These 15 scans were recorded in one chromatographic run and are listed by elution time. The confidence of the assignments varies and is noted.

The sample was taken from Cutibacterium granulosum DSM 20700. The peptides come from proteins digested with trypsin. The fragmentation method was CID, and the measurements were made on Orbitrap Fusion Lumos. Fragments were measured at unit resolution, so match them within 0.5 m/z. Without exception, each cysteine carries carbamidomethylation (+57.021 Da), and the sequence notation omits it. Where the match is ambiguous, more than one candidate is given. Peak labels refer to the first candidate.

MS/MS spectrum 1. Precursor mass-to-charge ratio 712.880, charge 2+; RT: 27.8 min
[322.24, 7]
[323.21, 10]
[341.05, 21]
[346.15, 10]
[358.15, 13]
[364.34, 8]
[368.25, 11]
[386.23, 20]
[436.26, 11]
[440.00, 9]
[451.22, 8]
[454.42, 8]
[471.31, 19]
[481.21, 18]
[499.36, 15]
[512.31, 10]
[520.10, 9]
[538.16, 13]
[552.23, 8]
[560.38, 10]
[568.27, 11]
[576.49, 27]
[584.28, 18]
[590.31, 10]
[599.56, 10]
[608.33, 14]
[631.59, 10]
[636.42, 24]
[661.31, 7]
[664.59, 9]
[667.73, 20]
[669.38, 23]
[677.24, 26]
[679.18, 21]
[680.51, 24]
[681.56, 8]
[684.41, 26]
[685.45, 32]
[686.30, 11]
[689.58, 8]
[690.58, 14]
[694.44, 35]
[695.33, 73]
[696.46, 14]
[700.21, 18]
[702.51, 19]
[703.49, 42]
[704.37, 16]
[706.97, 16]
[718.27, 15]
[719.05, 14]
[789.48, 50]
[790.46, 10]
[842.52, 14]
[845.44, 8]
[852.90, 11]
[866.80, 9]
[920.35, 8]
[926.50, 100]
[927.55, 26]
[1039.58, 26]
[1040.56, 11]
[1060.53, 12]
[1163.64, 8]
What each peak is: a5 = 358.15, b5-H2O = 368.25, b5 = 386.23, a6 = 471.31, b6-H2O = 481.21, b6 = 499.36, y5 = 560.38, a7 = 608.33, b7 = 636.42, y14++ = 684.41, b8-H2O = 689.58, precursor-H2O++ = 703.49, y7 = 718.27, y8 = 789.48, y8 isotope = 790.46, y9 = 926.50, y9 isotope = 927.55, y10 = 1039.58, y10 isotope = 1040.56, b13 = 1163.64
Matches:
- GGSALIHASANLADK [almost certain]
Formula: C60H101N19O21
Explained intensity: 41%
Cleavages seen: 7 of 14
Specificity: one end was not made by the enzyme

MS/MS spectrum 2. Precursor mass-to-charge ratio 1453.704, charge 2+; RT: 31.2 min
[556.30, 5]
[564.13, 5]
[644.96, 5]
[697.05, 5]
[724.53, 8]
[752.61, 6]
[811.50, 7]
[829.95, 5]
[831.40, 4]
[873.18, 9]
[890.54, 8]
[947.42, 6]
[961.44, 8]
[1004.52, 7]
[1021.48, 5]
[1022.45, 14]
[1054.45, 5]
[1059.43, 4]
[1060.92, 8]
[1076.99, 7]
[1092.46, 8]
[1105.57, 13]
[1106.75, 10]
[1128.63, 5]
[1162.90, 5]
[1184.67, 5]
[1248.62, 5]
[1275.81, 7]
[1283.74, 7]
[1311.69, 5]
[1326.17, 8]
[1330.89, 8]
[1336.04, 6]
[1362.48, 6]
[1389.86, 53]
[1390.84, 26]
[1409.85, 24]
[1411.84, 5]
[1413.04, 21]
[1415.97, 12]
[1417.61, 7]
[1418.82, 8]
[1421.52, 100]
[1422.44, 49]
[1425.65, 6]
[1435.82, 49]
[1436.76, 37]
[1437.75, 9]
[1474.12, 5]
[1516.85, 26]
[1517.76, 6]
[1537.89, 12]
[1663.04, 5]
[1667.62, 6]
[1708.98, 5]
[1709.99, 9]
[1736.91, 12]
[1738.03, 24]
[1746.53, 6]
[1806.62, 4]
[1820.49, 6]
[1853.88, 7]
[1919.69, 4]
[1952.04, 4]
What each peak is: b6 = 556.30, a8 = 724.53, b8 = 752.61, y9-H2O = 890.54, y11-H2O = 1004.52, y11 = 1022.45, b12-H2O = 1128.63, b13 = 1275.81, b14 = 1390.84, y15 = 1516.85, y15 isotope = 1517.76, b15 = 1537.89, a17 = 1709.99, b17 = 1738.03
Matches:
- ATIGGRPVHVASQ[+0.9840]DFTVM[+15.9949]GGSAGETQSTK [more likely than not]

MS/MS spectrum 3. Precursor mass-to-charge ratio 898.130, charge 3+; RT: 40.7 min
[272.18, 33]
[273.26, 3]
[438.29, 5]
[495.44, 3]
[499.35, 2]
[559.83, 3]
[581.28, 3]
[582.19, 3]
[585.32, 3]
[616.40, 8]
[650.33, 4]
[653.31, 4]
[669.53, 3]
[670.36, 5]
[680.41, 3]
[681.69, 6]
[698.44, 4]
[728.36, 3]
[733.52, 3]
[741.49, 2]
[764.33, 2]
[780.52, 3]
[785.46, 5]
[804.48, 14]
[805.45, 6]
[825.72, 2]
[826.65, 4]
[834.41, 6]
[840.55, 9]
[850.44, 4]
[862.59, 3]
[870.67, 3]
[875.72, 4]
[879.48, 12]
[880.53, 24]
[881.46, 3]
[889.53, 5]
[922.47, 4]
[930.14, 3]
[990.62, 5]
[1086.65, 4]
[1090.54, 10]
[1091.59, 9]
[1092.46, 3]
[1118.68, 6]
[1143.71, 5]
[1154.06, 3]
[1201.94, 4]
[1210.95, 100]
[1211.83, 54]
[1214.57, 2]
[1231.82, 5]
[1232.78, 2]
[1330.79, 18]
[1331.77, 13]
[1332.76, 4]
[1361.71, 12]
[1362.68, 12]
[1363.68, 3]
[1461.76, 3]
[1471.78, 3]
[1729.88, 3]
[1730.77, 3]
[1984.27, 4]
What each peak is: no assignments
Matches: unidentified

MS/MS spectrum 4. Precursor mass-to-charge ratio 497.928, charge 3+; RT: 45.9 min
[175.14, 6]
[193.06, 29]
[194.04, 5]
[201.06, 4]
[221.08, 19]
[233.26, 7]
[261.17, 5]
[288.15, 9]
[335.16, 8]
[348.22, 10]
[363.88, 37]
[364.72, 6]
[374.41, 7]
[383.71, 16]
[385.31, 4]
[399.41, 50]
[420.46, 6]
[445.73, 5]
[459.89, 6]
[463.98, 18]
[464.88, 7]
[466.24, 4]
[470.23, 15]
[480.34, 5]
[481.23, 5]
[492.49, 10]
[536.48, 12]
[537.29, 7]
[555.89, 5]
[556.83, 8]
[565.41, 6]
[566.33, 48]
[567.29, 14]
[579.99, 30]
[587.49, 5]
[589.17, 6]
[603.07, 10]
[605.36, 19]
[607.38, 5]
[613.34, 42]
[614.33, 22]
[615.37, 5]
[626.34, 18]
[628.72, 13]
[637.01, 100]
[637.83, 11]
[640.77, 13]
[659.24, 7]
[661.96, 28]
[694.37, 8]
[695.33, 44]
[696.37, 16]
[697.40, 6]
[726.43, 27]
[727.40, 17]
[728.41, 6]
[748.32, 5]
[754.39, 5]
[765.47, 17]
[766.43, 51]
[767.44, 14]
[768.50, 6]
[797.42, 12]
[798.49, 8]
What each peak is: y1 = 175.14, y2 = 288.15, y5++ = 348.22, b6++ = 363.88, y6++ = 383.71, b7++ = 399.41, b8++ = 463.98, b4 = 466.24, y4 = 566.33, y4 isotope = 567.29, b10++ = 603.07, b5 = 613.34, b5 isotope = 614.33, y10++ = 628.72, y5 = 695.33, y5 isotope = 696.37, b6 = 726.43, y6 = 766.43, y6 isotope = 767.44, b7 = 797.42, b7 isotope = 798.49
Matches:
- HVTQFLAEN[+0.9840]YLR [almost certain]
Formula: C68H102N18O20
Explained intensity: 48%
Cleavages seen: 8 of 11

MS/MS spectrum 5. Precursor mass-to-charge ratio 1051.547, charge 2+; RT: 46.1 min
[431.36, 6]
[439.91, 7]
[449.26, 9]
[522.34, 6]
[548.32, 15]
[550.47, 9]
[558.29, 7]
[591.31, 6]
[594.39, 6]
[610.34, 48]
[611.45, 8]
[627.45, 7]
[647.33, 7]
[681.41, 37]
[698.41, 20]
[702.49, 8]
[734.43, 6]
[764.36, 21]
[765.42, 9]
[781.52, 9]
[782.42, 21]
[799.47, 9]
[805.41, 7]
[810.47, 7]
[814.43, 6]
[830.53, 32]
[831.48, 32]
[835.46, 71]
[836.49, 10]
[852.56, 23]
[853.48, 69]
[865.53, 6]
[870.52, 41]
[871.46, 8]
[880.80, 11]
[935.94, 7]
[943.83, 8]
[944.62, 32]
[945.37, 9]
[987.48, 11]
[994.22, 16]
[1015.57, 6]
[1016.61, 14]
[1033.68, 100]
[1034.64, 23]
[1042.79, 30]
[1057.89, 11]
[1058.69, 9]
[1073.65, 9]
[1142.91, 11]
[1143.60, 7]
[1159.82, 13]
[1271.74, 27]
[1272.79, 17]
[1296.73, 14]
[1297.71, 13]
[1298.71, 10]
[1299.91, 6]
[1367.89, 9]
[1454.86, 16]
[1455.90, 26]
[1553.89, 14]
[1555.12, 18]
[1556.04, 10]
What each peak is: no assignments
Matches: unidentified

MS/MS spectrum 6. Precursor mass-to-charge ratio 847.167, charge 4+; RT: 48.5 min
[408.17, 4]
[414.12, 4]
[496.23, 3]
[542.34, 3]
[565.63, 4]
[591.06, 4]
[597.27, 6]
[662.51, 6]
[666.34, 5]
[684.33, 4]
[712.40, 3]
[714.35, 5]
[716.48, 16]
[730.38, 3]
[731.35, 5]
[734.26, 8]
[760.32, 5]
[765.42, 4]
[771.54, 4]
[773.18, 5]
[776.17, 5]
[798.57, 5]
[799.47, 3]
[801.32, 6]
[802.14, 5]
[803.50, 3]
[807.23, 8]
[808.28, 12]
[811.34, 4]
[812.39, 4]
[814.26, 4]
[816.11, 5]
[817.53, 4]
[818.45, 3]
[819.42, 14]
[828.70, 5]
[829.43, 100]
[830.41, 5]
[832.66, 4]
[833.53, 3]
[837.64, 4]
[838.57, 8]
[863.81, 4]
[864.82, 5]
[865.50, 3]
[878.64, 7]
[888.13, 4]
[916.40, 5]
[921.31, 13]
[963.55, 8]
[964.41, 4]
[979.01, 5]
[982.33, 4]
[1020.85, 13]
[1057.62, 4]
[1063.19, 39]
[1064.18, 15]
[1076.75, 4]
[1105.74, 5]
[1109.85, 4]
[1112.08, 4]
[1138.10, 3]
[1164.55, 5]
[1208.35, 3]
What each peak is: b6 = 542.34, b8 = 712.40, y7 = 798.57, y7 isotope = 799.47, b9-NH3 = 808.28, y17++ = 921.31, y31+++ or y20++ = 1063.19, y21++ = 1112.08
Matches:
- AQGADVVAIHNSPDGININ[+0.9840]ASCGSTHPEILQAK [about even]
- AQGADVVAIHNSPDGININASCGSTHPEILQ[+0.9840]AK [less likely]
- AQGADVVAIHNSPDGIN[+0.9840]INASCGSTHPEILQAK [less likely]
Same sequence; the site is what is uncertain.

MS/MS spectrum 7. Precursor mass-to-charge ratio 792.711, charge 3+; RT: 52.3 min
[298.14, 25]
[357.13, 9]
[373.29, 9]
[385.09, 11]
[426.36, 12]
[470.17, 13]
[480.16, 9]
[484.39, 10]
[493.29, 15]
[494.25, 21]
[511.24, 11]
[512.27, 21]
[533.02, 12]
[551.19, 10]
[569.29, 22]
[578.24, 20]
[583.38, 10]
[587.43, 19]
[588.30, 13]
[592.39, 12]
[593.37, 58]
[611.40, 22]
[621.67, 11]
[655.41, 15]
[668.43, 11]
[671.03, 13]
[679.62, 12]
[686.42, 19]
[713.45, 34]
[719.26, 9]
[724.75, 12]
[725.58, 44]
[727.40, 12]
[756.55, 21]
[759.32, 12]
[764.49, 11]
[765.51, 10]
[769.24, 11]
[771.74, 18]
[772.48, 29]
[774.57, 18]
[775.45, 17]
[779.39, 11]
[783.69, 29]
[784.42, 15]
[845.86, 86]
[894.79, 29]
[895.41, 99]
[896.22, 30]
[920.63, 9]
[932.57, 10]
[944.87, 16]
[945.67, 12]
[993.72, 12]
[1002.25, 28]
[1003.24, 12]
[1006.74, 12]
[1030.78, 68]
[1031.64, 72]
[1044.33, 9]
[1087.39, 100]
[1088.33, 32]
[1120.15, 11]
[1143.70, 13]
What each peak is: b3-H2O = 298.14, b4 = 373.29, y3 = 385.09, b6-H2O = 569.29, b6 = 587.43, b7-H2O or y17+++ = 668.43, b7 = 686.42, y12++ = 713.45, y14++ = 845.86, y15++ = 895.41, y17++ = 1002.25, y18++ = 1030.78, y19++ = 1087.39
Matches:
- TTIGDVVTYSACYDACGRPIR selected as M+1 [highly likely]
Formula: C100H159N29O34S2
Explained intensity: 38%
Cleavages seen: 7 of 20

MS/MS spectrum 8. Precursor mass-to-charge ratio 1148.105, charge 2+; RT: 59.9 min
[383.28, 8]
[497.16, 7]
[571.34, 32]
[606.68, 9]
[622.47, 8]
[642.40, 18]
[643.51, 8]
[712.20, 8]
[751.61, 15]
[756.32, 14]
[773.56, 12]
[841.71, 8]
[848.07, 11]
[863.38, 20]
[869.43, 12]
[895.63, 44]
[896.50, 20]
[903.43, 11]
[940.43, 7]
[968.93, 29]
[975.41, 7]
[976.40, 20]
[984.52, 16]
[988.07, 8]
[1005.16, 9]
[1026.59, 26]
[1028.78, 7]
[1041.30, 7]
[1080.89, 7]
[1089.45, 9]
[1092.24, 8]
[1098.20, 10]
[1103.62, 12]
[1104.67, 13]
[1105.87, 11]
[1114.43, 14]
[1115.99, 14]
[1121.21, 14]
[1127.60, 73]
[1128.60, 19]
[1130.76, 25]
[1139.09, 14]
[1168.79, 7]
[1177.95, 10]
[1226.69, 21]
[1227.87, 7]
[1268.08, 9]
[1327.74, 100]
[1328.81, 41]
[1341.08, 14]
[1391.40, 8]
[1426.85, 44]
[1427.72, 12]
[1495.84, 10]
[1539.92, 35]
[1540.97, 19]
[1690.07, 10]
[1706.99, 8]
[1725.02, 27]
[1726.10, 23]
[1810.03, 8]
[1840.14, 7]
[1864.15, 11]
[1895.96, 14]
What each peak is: b5 = 571.34, y7 = 751.61, b7 = 756.32, y17++ = 863.38, b8 = 869.43, y9 = 895.63, y9 isotope = 896.50, y19++ = 984.52, y10 = 1026.59, y11 = 1127.60, y11 isotope = 1128.60, precursor-H2O++ = 1139.09, b11 = 1168.79, y12 = 1226.69, y12 isotope = 1227.87, y13 = 1327.74, y13 isotope = 1328.81, y14 = 1426.85, y14 isotope = 1427.72, y15 = 1539.92, y15 isotope = 1540.97, y17-H2O = 1706.99, y17 = 1725.02, y17 isotope = 1726.10, y18 = 1840.14, b18 = 1864.15
Matches:
- VLDQN[+0.9840]GKLVTVTMGSYGVGISR [highly likely]
Formula: C99H167N27O33S
Explained intensity: 61%
Cleavages seen: 12 of 21

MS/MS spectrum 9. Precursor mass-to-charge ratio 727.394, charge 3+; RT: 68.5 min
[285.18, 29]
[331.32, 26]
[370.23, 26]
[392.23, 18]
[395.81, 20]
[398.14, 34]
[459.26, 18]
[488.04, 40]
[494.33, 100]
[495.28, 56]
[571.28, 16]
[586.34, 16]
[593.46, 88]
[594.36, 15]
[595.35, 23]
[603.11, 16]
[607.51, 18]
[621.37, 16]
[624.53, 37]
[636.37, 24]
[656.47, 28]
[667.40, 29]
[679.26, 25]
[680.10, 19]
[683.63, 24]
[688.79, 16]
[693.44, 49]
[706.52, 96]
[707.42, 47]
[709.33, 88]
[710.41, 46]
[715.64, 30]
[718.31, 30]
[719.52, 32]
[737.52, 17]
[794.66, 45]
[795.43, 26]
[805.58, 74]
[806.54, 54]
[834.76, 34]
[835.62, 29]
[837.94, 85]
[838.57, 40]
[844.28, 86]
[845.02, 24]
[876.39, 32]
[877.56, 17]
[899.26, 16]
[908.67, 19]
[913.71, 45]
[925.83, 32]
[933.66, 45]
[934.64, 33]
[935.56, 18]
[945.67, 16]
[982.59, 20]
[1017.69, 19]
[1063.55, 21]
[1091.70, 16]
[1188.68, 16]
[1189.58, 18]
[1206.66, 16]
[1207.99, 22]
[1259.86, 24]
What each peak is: y3 = 331.32, b8++ = 395.81, b10++ = 488.04, y4 = 494.33, y5 = 593.46, y5 isotope = 594.36, b13++ = 624.53, b6 = 636.37, b15++ = 688.79, b7 = 693.44, y6 = 706.52, y6 isotope = 707.42, b17++ = 794.66, y7 = 805.58, b18++ = 844.28, b19++ = 925.83, y9 = 933.66, y9 isotope = 934.64, b21++ or y10-NH3 = 1017.69, y11 = 1091.70, y12-H2O = 1188.68, y12 = 1206.66
Matches:
- HQLAN[+0.9840]AGPLADGTGAVLVYLAK [about even]
- HQ[+0.9840]LANAGPLADGTGAVLVYLAK [about even]
Same sequence; the site is what is uncertain.

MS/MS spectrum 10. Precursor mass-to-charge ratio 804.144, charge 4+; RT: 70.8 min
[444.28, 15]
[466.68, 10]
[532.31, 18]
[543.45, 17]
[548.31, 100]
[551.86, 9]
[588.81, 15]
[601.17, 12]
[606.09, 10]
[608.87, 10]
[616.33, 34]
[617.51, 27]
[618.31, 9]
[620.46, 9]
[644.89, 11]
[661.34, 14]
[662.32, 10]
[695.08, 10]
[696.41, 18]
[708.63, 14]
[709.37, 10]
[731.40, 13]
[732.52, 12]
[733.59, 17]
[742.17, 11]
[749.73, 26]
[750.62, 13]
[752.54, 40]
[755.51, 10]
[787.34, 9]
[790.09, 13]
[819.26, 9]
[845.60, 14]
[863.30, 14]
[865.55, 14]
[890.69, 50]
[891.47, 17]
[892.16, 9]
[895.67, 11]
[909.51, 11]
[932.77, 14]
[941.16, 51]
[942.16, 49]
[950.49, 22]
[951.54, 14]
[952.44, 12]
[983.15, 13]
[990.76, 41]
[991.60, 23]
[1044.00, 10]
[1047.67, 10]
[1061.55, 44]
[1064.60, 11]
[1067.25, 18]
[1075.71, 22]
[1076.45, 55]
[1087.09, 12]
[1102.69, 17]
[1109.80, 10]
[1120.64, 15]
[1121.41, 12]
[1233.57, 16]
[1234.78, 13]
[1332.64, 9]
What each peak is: y4 = 444.28, y6 = 616.33, y18+++ = 661.34, y7 = 731.40, b14-H2O++ = 790.09, b7 = 863.30, y16++ = 890.69, y17++ = 941.16, b8 = 950.49, b8 isotope = 951.54, y18++ = 990.76, y19++ = 1047.67, y20++ or b19++ = 1076.45, b10 = 1120.64, b12 = 1332.64
Matches:
- CRDSVMNSIGIVTYLN[+0.9840]DVIGHHN[+0.9840]GDLVGR [less likely]
- CRDSVMNSIGIVTYLNDVIGHHN[+0.9840]GDLVGR selected as M+1 [less likely]
- CRDSVMNSIGIVTYLN[+0.9840]DVIGHHNGDLVGR selected as M+1 [less likely]
Deamidation and a 13C precursor both add about 1 Da.

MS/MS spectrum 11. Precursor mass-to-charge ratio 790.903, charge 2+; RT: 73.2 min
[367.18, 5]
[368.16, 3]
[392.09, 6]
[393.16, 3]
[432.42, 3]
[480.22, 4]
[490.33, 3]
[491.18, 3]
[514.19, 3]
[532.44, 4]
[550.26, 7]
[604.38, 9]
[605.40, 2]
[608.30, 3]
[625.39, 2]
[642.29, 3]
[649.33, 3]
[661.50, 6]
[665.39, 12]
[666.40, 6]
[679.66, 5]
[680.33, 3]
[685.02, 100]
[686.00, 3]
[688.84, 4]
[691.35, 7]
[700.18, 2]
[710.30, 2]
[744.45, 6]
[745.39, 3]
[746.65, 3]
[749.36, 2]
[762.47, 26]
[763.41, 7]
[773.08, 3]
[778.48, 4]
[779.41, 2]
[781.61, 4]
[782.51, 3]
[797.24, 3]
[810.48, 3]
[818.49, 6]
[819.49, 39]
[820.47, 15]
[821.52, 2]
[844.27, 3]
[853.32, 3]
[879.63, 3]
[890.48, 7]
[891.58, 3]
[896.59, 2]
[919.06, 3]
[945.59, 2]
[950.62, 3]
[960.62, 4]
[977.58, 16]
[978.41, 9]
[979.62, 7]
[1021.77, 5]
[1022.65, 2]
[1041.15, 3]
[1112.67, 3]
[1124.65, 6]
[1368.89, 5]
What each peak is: y4 = 550.26, b5 = 604.38, b5 isotope = 605.40, y5 = 665.39, y5 isotope = 666.40, y12++ = 685.02, b6 = 691.35, b7-H2O = 744.45, b7-H2O isotope = 745.39, b7 = 762.47, b7 isotope = 763.41, y7 = 819.49, y7 isotope = 820.47, y8 = 890.48, y8 isotope = 891.58, y9 = 977.58, y9 isotope = 978.41, y10 = 1124.65
Matches:
- VLPFFSAPGN[+0.9840]MMLR [almost certain]
Formula: C73H113N17O18S2
Explained intensity: 64%
Cleavages seen: 7 of 13

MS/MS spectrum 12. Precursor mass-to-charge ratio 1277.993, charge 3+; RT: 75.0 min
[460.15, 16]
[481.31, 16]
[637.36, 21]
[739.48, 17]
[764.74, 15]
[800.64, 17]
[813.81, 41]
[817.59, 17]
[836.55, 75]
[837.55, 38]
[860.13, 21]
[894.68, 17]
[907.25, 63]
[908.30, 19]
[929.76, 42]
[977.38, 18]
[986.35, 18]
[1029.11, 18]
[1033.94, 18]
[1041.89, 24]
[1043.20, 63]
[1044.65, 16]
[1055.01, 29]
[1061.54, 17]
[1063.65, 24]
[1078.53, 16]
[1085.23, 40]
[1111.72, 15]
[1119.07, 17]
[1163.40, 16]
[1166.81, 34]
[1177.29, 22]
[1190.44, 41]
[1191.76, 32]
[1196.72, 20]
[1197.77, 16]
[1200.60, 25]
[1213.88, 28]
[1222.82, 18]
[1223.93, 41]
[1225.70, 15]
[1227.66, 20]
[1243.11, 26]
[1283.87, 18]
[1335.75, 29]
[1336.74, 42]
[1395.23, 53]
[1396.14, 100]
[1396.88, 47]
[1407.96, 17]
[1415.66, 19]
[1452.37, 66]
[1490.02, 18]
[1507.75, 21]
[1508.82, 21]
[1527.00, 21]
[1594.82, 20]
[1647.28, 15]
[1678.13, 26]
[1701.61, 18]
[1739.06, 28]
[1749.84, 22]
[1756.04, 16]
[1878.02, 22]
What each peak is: b8 = 836.55, b8 isotope = 837.55, b17++ = 907.25, y8 = 929.76, b19-H2O++ = 977.38, b19++ = 986.35, b20-H2O++ = 1033.94, y9 = 1044.65, b30+++ = 1063.65, b21++ = 1078.53, b23++ = 1163.40, b34+++ = 1190.44, y10 = 1191.76, y23++ = 1200.60, b24++ = 1213.88, b12 = 1335.75, b28++ = 1452.37, y28-H2O++ or y13-H2O = 1490.02, y13 = 1507.75, y13 isotope = 1508.82, y15 = 1678.13
Matches:
- RAPAIVLDTFHNPHGADSALAGLTQSFDFHPLVAVF [highly likely]
Formula: C177H263N47O49
Explained intensity: 37%
Cleavages seen: 13 of 35
Specificity: one end was not made by the enzyme

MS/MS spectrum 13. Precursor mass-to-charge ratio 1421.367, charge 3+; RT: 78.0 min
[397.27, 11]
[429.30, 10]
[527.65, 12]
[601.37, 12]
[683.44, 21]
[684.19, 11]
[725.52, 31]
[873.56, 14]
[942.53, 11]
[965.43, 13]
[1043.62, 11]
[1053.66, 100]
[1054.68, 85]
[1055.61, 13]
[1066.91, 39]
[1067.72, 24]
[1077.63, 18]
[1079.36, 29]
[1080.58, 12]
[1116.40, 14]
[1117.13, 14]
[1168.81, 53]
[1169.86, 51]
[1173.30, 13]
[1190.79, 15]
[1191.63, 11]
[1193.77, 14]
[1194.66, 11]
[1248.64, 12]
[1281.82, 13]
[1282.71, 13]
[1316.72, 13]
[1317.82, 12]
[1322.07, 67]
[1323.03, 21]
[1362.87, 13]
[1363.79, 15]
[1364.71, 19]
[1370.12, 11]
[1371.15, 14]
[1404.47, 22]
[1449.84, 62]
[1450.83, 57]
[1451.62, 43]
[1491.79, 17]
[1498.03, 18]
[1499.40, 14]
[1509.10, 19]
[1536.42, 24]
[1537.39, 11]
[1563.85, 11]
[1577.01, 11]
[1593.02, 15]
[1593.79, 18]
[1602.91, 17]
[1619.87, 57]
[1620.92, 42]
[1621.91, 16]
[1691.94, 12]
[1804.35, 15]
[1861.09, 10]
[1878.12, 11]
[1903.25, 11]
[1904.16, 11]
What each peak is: y4 = 429.30, y10++ = 527.65, y6 = 601.37, y14++ = 725.52, y10 = 1053.66, y20++ = 1066.91, b10 = 1077.63, y21++ = 1116.40, y31+++ = 1117.13, y11 = 1168.81, b11 = 1190.79, b11 isotope = 1191.63, y12 = 1281.82, y24++ = 1322.07, b13 = 1362.87, y14 = 1449.84, y28-H2O++ = 1499.40, b16-NH3 = 1602.91, b16 = 1619.87, b16 isotope = 1620.92, y16 = 1691.94, y34++ = 1804.35, y35++ = 1861.09
Matches:
- TPVIMLSDGYLGN[+0.9840]GAEPWQ[+0.9840]VPDLDEIPAIDPHFATAPNAK [highly likely]
Formula: C193H289N45O62S
Explained intensity: 45%
Cleavages seen: 16 of 39

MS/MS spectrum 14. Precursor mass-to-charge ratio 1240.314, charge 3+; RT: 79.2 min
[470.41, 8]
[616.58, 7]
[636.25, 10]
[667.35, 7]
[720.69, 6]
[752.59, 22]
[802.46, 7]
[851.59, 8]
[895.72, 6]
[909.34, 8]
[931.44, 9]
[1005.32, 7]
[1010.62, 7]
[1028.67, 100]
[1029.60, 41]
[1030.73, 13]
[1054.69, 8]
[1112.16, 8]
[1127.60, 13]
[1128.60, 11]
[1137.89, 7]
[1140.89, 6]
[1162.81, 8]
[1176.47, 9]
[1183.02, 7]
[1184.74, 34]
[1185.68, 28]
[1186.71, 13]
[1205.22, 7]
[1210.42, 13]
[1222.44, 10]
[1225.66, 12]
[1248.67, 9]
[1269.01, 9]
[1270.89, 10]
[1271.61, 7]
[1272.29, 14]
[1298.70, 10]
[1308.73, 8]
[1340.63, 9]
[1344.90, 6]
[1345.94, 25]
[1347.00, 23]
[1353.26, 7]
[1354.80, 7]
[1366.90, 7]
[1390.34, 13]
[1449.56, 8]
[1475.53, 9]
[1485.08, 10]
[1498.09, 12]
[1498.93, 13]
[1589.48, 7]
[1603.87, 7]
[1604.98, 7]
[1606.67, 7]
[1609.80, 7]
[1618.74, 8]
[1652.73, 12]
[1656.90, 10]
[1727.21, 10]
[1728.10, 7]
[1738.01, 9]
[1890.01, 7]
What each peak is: b4 = 470.41, y6 = 616.58, y8 = 802.46, b8 = 851.59, y9 = 931.44, y10-H2O = 1010.62, y10 = 1028.67, y10 isotope = 1029.60, y11 = 1127.60, y12 = 1184.74, y12 isotope = 1185.68, b28-H2O++ = 1449.56, b29-H2O++ = 1485.08, y29++ or y15 = 1498.09, b17 = 1727.21, b17 isotope = 1728.10, y34++ = 1738.01, b18 = 1890.01
Matches:
- LELNVPGQYNLSNAAAAYCAVSLLGVPEADVLAGTR selected as M+2 [highly likely]
Formula: C163H262N44O53S
Explained intensity: 42%
Cleavages seen: 11 of 35

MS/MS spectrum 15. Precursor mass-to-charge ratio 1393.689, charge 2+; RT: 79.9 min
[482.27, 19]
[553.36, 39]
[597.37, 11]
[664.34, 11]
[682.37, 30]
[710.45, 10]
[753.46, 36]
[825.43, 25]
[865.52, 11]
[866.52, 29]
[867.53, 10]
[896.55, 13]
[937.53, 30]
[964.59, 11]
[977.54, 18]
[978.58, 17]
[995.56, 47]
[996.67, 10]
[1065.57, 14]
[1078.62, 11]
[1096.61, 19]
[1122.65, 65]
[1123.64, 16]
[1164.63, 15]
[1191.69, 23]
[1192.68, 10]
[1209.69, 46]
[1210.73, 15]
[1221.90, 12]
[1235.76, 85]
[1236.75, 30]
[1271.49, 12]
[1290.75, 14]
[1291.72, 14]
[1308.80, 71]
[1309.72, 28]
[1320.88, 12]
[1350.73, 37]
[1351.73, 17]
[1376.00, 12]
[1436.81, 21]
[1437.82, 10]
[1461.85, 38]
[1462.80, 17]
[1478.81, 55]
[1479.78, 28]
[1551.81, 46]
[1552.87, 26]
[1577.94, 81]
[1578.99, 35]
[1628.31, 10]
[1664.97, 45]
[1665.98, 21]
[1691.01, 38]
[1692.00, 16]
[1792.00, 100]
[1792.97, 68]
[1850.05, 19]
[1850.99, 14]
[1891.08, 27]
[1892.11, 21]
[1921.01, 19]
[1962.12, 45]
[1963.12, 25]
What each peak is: y4 = 482.27, y5 = 553.36, b5 = 597.37, y6-H2O = 664.34, y6 = 682.37, b6 = 710.45, y7 = 753.46, b7 = 825.43, y8 = 866.52, y8 isotope = 867.53, b8 or y17++ = 896.55, y9 = 937.53, b9-H2O = 977.54, b9 = 995.56, b9 isotope = 996.67, y10 = 1065.57, b10-H2O = 1078.62, b10 = 1096.61, y11 = 1122.65, y11 isotope = 1123.64, b11-H2O = 1191.69, b11 = 1209.69, b11 isotope = 1210.73, y23++ = 1221.90, y12 = 1235.76, y12 isotope = 1236.75, y24++ = 1271.49, b12-H2O = 1290.75, b12 = 1308.80, b12 isotope = 1309.72, b25++ = 1320.88, y13 = 1350.73, y13 isotope = 1351.73, b13 = 1436.81, b13 isotope = 1437.82, y14 = 1478.81, y14 isotope = 1479.78, b14 = 1551.81, b14 isotope = 1552.87, y15 = 1577.94, y15 isotope = 1578.99, b15 = 1664.97, b15 isotope = 1665.98, y16 = 1691.01, y16 isotope = 1692.00, y17 = 1792.00, y17 isotope = 1792.97, b17 = 1850.05, b17 isotope = 1850.99, y18 = 1891.08, y18 isotope = 1892.11, b18 = 1921.01, y19 = 1962.12, y19 isotope = 1963.12
Matches:
- MNVN[+0.9840]HLDAVTLVQDLGQALAEAGYDK [about even]
- MN[+0.9840]VNHLDAVTLVQDLGQALAEAGYDK [less likely]
Same sequence; the site is what is uncertain.